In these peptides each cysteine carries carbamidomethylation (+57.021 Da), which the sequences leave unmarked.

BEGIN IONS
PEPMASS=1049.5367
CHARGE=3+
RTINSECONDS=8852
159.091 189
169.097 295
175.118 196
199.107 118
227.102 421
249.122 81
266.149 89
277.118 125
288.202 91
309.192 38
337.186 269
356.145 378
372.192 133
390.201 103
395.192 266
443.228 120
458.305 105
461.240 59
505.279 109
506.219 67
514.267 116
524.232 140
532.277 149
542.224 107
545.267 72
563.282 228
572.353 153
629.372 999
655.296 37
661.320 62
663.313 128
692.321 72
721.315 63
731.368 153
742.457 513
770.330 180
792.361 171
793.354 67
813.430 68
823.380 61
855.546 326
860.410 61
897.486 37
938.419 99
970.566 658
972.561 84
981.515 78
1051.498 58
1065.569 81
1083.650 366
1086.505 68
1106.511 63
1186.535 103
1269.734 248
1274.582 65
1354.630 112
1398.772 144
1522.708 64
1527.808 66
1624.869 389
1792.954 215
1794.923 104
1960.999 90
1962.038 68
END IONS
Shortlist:
  EFLAAMEPEPAPAPAPEEWLDILGNGLLR (firm)
Modifications: none
Molecular formula: C144H220N34O43S
Theoretical neutral mass: 3145.5794 Da
Precursor error: +2.8 ppm
Intensity explained: 84%
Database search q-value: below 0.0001
Taxon: Homo sapiens
Precursor neutral mass: 3145.588 Da
Fragment annotation: y1 (175.118), y2 (288.202), y4 (458.305), y5 (572.353), y6 (629.372), y7 (742.457), y8 (855.546), y9 (970.566), y10 (1083.650), y11 (1269.734), y12 (1398.772), y13 (1527.808), y14 (1624.869), y16 (1792.954), b2 (277.118), b3 (390.201), b4 (461.240), b5 (532.277), b6 (663.313), b7 (792.361), b11 (1186.535), b13 (1354.630), b15 (1522.708), b3-H2O (372.192), b4-H2O (443.228), b5-H2O (514.267), a2 (249.122), int. PA (169.097), int. EP-CO (199.107), int. EP (227.102), int. PAP (266.149), int. PAPA (337.186), int. EPE (356.145), int. PEPA (395.192), int. PAPAPA (505.279), int. PAPEE (524.232), int. PEEW (542.224), int. PEPAPA (563.282), int. PEEWLD (770.330), imm. W (159.091)

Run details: This sample is of Homo sapiens origin. Conditions of this sample: material: primary meningeal cells; extract: tryptic digest, total proteome. Protease for the digest: trypsin. The peptides were measured on Q Exactive HF.